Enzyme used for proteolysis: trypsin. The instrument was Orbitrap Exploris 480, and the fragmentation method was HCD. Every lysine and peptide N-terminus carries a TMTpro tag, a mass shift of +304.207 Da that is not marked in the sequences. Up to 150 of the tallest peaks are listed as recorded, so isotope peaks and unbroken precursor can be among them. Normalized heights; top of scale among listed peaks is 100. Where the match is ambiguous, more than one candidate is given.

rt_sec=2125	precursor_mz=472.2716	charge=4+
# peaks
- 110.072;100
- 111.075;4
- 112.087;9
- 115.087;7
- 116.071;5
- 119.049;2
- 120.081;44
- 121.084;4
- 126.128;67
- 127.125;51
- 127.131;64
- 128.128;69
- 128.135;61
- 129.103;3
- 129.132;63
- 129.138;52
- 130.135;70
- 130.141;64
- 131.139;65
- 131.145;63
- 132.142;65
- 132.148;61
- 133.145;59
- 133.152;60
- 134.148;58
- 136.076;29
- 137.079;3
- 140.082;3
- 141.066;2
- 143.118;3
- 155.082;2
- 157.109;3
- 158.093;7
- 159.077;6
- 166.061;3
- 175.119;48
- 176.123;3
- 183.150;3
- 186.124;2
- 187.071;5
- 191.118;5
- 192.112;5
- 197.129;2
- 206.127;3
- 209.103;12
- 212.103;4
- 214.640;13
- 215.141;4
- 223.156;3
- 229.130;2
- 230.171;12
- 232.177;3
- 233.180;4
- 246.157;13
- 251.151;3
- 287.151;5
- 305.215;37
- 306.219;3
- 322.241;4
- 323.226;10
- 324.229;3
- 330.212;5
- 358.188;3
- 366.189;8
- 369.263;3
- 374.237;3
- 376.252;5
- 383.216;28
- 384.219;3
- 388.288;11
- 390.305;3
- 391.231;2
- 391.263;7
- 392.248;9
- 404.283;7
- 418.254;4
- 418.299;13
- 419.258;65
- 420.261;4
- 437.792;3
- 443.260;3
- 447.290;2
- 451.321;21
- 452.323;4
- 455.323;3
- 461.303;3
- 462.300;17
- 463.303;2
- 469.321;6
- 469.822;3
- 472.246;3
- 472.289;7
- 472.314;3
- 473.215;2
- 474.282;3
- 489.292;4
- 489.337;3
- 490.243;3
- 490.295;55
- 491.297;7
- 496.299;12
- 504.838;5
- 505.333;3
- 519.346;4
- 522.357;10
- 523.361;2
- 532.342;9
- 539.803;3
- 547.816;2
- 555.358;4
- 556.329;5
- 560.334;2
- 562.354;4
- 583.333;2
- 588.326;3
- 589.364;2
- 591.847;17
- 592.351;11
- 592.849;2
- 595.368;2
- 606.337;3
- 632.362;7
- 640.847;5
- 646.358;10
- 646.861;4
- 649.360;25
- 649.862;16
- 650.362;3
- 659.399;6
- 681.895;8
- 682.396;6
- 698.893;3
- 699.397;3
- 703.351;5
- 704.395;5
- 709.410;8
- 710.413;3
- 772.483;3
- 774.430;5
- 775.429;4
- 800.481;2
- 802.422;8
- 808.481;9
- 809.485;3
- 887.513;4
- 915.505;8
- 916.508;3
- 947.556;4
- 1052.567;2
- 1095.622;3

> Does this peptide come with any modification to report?
No.

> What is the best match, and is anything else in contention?
NAVDAFRVNVIHAR [0.99]

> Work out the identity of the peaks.
175.119 y1, 246.157 y2, 383.216 y3, 192.112 y3++, 496.299 y4, 595.368 y5, 709.410 y6, 808.481 y7, 556.329 y9++, 591.847 y10++, 649.360 y11++, 698.893 y12++, 419.258 b1, 490.295 b2, 589.364 b3, 704.395 b4, 539.803 b7++, 646.358 b9++, 157.109 y1-H2O, 158.093 y1-NH3, 229.130 y2-NH3, 366.189 y3-NH3, 947.556 y8-NH3, 474.282 y8-NH3++, 547.816 y9-NH3++, 583.333 y10-NH3++, 640.847 y11-NH3++, 391.263 a1, 462.300 a2, 159.077 internal DA-CO, 187.071 internal DA, 209.103 internal HA, 223.156 internal IH-CO, 251.151 internal IH, 490.243 internal DAFR, 110.072 imm(H), 112.087 imm(R-NH3), 120.081 imm(F), 305.215 intact tag, 126.128 tag reporter, 127.125 tag reporter, 127.131 tag reporter, 128.128 tag reporter, 128.135 tag reporter, 129.132 tag reporter, 129.138 tag reporter, 130.135 tag reporter, 130.141 tag reporter, 131.139 tag reporter, 131.145 tag reporter, 132.142 tag reporter, 132.148 tag reporter, 133.145 tag reporter, 133.152 tag reporter, 134.148 tag reporter, 111.075 imm(H) isotope, 121.084 imm(F) isotope, 176.123 y1 isotope, 306.219 intact tag isotope, 384.219 y3 isotope, 420.261 b1 isotope, 463.303 a2 isotope, 491.297 b2 isotope, 592.351 y10++ isotope, 592.849 y10++ 2nd isotope, 646.861 b9++ isotope, 649.862 y11++ isotope, 650.362 y11++ 2nd isotope, 699.397 y12++ isotope, 710.413 y6 isotope, 809.485 y7 isotope

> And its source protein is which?
AP-2 complex subunit mu (AP2M1, Q96CW1), residues 27 to 40.